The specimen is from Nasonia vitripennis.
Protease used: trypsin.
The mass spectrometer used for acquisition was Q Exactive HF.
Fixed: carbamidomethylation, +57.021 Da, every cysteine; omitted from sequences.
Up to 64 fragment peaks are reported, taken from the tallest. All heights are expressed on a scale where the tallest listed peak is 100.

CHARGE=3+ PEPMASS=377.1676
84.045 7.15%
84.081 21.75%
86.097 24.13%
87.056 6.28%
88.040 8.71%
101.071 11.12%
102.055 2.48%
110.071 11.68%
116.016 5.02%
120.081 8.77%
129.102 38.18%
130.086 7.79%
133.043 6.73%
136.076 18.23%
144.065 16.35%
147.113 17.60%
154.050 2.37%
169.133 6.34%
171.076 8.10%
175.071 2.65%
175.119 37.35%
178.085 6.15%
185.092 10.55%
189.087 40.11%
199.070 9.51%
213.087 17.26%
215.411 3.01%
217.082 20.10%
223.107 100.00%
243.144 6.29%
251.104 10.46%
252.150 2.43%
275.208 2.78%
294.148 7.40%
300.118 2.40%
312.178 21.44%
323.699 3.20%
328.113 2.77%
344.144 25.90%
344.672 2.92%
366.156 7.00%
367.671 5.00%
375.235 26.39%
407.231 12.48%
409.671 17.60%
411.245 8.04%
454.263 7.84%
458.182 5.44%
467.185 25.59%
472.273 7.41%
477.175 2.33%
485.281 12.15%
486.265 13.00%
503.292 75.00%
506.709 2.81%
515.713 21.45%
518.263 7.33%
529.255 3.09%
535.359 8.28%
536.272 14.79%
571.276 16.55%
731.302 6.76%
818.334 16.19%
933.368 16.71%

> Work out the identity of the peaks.
175.12 y1; 312.18 y2; 411.25 y3; 571.28 y4; 731.30 y5; 366.16 y5(2+); 818.33 y6; 409.67 y6(2+); 933.37 y7; 467.19 y7(2+); 515.71 y8(2+); 344.14 y8(3+); 458.18 y7-18(2+); 506.71 y8-18(2+); 294.15 b3-18; 169.13 a2; 300.12 int(PDS); 88.04 immonium D; 110.07 immonium H; 133.04 immonium C(cam)

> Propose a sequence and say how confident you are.
  VPDSCCVHR, near certain